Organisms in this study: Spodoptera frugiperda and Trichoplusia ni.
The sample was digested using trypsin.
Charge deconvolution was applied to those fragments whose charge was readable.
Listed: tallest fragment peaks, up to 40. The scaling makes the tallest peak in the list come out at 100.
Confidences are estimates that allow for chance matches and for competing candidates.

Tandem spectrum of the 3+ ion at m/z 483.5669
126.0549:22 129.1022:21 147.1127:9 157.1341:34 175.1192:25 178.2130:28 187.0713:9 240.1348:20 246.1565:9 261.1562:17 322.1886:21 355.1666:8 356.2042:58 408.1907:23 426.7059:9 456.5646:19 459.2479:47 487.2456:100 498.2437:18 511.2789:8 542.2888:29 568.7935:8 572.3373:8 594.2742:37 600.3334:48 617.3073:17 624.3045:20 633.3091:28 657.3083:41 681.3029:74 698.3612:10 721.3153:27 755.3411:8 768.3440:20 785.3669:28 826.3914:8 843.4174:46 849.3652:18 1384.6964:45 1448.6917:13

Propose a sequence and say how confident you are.
RAQMLQDM[+15.9949]HFR
Estimated confidence: near certain
Other candidates: none

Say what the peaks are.
y1 = 175.12; y2 = 322.19; b3 = 356.20; y3 = 459.25; b4 = 487.25; y4-CH4SO = 542.29; a5 = 572.34; b5 = 600.33; y5-CH4SO = 657.31; y5 = 721.32; y6-CH4SO = 785.37; b7-NH3 = 826.39; b7 = 843.42; y6 = 849.37; p = 1448.69